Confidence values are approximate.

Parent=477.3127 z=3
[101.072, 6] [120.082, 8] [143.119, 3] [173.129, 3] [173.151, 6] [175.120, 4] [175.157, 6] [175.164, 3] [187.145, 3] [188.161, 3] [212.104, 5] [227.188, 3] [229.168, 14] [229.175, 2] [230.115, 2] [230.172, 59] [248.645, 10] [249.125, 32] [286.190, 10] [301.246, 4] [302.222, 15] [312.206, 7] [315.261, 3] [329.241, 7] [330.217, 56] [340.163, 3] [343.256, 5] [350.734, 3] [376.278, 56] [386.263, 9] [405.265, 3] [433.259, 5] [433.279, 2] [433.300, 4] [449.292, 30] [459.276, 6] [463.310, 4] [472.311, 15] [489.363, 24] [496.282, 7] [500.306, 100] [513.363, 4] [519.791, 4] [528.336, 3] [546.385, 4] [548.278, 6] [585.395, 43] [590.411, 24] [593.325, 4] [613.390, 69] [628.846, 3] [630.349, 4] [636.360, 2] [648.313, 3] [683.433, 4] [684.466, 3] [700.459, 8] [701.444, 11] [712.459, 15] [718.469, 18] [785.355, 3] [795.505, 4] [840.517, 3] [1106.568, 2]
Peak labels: [(376.28, "y1"), (489.36, "y2"), (590.41, "y3"), (718.47, "y4"), (329.24, "b1"), (386.26, "b2"), (500.31, "b3"), (613.39, "b4"), (712.46, "b5"), (840.52, "b6"), (700.46, "y4-H2O"), (701.44, "y4-NH3"), (350.73, "y4-H2O++"), (301.25, "a1"), (472.31, "a3"), (585.40, "a4"), (684.47, "a5"), (212.10, "int. QT-H2O"), (230.12, "int. QT"), (101.07, "imm(Q)"), (230.17, "whole tag")]
Rank 1: (tmt)-VGNLVQTLK(tmt) [very strong, 99%]
Mods: a TMT 6/10/11-plex tag on the N-terminus and a TMT 6/10/11-plex tag on K9 | Formula: C59[13C]8H118N14[15N]2O17 | Intensity explained: 61% | Backbone bonds with an ion: 8 of 8 | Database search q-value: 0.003 | Protein: RNA methyltransferase, TrmH family, group 3 (Dhaf_0401, B8G1U5) | Position in protein: 155-163 | Organism: Desulfitobacterium hafniense | Observed mass: 1428.916 Da | Residues the ladder does not order: none

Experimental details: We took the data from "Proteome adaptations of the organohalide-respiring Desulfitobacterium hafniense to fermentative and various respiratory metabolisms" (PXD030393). Sample from Desulfitobacterium hafniense DCB-2. Experimental condition: strain: DCB-2; material: cells; extract: OFF-Gel peptide fraction; fraction: 12. Cleavage enzyme: trypsin. Data were collected with HCD fragmentation on Orbitrap Fusion Lumos.